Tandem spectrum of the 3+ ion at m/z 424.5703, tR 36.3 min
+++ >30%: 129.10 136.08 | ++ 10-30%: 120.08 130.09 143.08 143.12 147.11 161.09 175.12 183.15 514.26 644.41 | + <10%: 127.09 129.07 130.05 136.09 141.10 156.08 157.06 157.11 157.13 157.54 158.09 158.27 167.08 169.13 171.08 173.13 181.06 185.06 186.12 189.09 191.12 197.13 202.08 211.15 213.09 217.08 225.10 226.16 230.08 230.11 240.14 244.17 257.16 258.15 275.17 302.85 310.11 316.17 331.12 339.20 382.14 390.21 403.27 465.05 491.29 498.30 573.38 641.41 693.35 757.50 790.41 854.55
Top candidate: STNDPIAGLKQK
Conf.: 99%
Mods: none; Molecular formula: C54H94N16O19; Monoisotopic mass: 1270.6881 Da; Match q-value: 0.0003; Observed mass: 1270.689 Da
Marked peaks: 147.11 is y1, 275.17 is y2, 403.27 is y3, 573.38 is y5, 644.41 is y6, 757.50 is y7, 854.55 is y8, 189.09 is b2, 129.10 is y1-H2O, 130.09 is y1-NH3, 257.16 is y2-H2O, 258.15 is y2-NH3, 171.08 is b2-H2O, 161.09 is a2

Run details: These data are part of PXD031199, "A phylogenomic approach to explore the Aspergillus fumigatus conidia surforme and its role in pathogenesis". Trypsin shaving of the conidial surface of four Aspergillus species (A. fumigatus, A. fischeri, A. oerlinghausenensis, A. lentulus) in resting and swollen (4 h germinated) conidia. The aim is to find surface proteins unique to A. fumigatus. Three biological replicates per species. The sample: material: conidial surface peptides (trypsin shaving); medium: potato dextrose agar. The protease here was trypsin. The experiment used Q Exactive HF as its mass spectrometer.